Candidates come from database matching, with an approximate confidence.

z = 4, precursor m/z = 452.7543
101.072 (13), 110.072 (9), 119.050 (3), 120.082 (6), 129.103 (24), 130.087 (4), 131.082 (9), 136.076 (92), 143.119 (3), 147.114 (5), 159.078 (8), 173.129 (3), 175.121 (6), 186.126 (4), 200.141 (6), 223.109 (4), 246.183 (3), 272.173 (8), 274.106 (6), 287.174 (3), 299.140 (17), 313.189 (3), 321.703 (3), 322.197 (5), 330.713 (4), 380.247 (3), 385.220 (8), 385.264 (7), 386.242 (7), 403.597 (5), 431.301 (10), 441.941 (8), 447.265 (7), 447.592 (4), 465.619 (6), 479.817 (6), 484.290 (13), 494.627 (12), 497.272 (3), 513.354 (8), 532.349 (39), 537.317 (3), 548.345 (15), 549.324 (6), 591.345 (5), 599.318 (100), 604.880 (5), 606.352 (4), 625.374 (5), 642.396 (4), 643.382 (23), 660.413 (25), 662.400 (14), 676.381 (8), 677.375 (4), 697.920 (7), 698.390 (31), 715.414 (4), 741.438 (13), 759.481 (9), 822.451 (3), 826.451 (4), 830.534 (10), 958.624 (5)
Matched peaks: y1 = 175.121, y2 = 272.173, y3 = 385.264, y4 = 513.354, y5 = 660.413, y5(2+) = 330.713, y6 = 759.481, y6(2+) = 380.247, y7 = 830.534, y8 = 958.624, y8(2+) = 479.817, y9(2+) = 548.345, y10(2+) = 604.880, y10(3+) = 403.597, y11(2+) = 662.400, y11(3+) = 441.941, y12(2+) = 697.920, y12(3+) = 465.619, y13(2+) = 741.438, y13(3+) = 494.627, y5-NH3 = 643.382, y5-NH3(2+) = 322.197, a2 = 299.140, int. SA-CO = 131.082, int. SA = 159.078, int. KA = 200.141, int. SAD = 274.106, imm H = 110.072, imm F = 120.082, imm Y = 136.076
Best hit: YYSADIHKAVFKLPR - 99%
Monoisotopic mass: 1806.9781 Da; Precursor error: +5.5 ppm; Explained intensity: 51%; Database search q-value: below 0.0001; Protein's organism: Acididesulfobacillus acetoxydans; Neutral mass: 1806.988 Da; Residues the ladder does not order: none
Looks chimeric with: RIDVDVQTGKVK [z=3] - y1 = 147.114, y2 = 246.183, b3 = 385.220, y4 = 431.301, b4 = 484.290, y5 = 532.349, b5 = 599.318, b6 = 698.390, b7 = 826.451

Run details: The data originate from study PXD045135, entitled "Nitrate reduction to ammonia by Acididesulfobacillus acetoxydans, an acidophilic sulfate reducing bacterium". The sample was taken from Acididesulfobacillus acetoxydans. Recorded for this sample: strain: DSM 29876; material: cells; medium: anoxic basal medium with glycerol and yeast extract; time: mid-exponential phase; treatment: sulfate as electron acceptor (20 mM sulfate). Cleaved with trypsin. These are HCD spectra acquired on Orbitrap Exploris 480.